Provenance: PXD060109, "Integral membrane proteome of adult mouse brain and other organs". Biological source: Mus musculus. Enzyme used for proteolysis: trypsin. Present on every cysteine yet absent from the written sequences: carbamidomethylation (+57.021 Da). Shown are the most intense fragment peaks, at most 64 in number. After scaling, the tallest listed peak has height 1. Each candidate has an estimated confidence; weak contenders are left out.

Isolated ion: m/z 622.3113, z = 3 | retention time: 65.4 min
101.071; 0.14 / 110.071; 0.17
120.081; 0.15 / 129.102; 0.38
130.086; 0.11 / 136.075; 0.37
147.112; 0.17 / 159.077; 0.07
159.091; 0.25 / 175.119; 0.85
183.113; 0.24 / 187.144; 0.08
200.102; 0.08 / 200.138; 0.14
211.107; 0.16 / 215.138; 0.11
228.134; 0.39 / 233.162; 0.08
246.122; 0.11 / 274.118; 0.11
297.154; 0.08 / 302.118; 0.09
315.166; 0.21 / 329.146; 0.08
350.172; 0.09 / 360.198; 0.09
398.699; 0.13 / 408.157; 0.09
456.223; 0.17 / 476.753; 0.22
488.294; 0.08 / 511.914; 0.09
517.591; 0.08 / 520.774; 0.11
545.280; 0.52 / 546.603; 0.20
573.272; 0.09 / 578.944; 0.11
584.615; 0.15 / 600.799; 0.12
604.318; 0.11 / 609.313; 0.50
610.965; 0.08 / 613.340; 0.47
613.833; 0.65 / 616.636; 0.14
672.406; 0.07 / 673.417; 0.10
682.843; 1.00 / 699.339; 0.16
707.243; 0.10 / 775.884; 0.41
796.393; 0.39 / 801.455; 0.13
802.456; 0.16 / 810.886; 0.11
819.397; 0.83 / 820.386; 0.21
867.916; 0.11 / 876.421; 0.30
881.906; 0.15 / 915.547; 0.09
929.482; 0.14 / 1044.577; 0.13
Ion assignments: [(175.119, "y_1+ +R"), (699.339, "y_7+"), (350.172, "y_7++"), (796.393, "y_8+ +P"), (398.699, "y_8++"), (476.753, "y_9++ +R"), (545.280, "y_10++ +H"), (609.313, "y_11++ +Q"), (682.843, "y_12++ +F"), (775.884, "y_13++ +W"), (517.591, "y_13+++"), (819.397, "y_14++ +S"), (546.603, "y_14+++"), (876.421, "y_15++ +N"), (584.615, "y_15+++"), (228.134, "b_2+ +LN"), (315.166, "b_3+ +S"), (456.223, "y_4-H2O+"), (600.799, "y_11-NH3++"), (810.886, "y_14-NH3++"), (211.107, "b_2-NH3+"), (297.154, "b_3-H2O+"), (200.138, "a_2+"), (616.636, "precursor-NH3+++"), (159.077, "internal AS"), (246.122, "internal SW-CO"), (274.118, "internal SW"), (101.071, "imm. Q"), (110.071, "imm. H"), (120.081, "imm. F"), (159.091, "imm. W")]
Matches:
1) LNSWFQHRPPGASPDR 0.99
Chemical formula: C83H121N27O23
Mass error: -0.4 ppm
Explained intensity: 62%
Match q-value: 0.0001
Organism: Mus musculus
Precursor neutral mass: 1863.912 Da